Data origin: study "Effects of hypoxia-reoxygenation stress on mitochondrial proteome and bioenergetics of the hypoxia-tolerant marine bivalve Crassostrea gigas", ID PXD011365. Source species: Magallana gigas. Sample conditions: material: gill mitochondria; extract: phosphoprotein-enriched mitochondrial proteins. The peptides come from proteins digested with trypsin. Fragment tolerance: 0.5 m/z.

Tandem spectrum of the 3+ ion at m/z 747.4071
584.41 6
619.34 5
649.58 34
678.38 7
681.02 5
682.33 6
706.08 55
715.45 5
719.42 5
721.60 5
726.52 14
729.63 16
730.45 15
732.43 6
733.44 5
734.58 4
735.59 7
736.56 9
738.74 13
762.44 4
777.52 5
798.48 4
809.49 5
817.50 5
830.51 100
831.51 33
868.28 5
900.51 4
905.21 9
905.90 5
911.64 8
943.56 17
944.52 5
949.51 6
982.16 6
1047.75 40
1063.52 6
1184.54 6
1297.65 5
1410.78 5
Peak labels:
830.51 y8
943.56 y9 +L
1063.52 y20^2
584.41 b5
798.48 b7 +DV
911.64 b8 +I
1184.54 b11 +SAD
1297.65 b12 +L
649.58 b12^2
1410.78 b13 +L
706.08 b13^2
905.21 b17^2
1047.75 b20^2 +TAL
715.45 y7-H2O
762.44 y15-H2O^2
682.33 b6-NH3
982.16 b19-H2O^2
831.51 y8+i
944.52 y9+i
Match: NQVEIDVISADLLPSDVTALK
Estimated probability: 0.90
Theoretical neutral mass: 2239.1947 Da
Intensity explained: 70%
Bond coverage: 9 of 20
Measured neutral mass: 2239.199 Da
Residues the ladder does not order: Q2-I5, D6-V7, S9-D11, P14-V17, T18-L20